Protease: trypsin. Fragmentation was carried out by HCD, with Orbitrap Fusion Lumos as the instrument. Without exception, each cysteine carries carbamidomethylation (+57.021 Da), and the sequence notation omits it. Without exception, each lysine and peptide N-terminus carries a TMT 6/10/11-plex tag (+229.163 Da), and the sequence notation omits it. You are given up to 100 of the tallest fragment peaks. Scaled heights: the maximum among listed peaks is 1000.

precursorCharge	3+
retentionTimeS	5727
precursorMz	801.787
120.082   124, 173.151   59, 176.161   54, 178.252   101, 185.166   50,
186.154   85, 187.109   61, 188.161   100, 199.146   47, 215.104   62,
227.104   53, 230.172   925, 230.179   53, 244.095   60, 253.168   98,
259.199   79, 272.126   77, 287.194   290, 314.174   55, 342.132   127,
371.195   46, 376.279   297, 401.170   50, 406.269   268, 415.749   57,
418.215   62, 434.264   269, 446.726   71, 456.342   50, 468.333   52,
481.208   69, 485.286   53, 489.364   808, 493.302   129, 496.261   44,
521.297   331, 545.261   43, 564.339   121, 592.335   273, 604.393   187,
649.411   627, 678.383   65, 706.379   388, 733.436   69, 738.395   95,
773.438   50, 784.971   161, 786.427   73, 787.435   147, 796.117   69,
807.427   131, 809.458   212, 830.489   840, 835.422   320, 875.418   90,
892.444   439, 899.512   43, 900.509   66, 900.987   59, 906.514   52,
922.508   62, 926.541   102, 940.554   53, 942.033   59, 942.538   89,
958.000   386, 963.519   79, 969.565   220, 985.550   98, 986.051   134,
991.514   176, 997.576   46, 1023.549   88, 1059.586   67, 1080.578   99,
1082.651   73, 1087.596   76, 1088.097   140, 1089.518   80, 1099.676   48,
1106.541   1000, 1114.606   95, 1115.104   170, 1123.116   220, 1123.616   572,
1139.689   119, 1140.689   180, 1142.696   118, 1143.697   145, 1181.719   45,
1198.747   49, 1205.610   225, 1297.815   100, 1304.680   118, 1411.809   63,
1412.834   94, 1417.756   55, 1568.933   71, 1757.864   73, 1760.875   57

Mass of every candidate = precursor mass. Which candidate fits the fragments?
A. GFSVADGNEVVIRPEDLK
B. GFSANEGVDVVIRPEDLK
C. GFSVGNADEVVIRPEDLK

Option B: GFSANEGVDVVIRPEDLK.

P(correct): 0.99
Peaks accounted for: 120.082 = imm F, 187.109 = int VD-CO, 199.146 = int VV, 215.104 = int VD, 227.104 = int PE, 230.172 = tag ion, 244.095 = int NE, 259.199 = a(1), 272.126 = int GVD, 287.194 = b(1), 314.174 = int VDV, 342.132 = int PED, 371.195 = int GVDV, 376.279 = y(1), 401.170 = int EGVD, 406.269 = a(2), 415.749 = y(5)^2, 434.264 = b(2), 468.333 = int VVIR, 485.286 = y(6)-NH3^2, 489.364 = y(2), 493.302 = a(3), 521.297 = b(3), 564.339 = a(4), 592.335 = b(4), 604.393 = y(3), 649.411 = y(9)^2, 678.383 = a(5), 706.379 = b(5), 733.436 = y(4), 784.971 = y(12)^2, 787.435 = b(13)^2, 796.117 = prec-NH3^3, 807.427 = a(6), 830.489 = y(5), 835.422 = b(6), 875.418 = b(7)-NH3, 892.444 = b(7), 906.514 = y(14)^2, 942.033 = y(15)^2, 942.538 = y(15)^2 M+1, 958.000 = b(16)^2, 963.519 = a(8), 969.565 = y(6)-NH3, 985.550 = y(16)^2, 986.051 = y(16)^2 M+1, 991.514 = b(8), 1082.651 = y(7)-NH3, 1089.518 = b(9)-NH3, 1099.676 = y(7), 1106.541 = b(9), 1181.719 = y(8)-NH3, 1198.747 = y(8), 1205.610 = b(10), 1297.815 = y(9), 1304.680 = b(11), 1412.834 = y(10), 1417.756 = b(12), 1568.933 = y(12)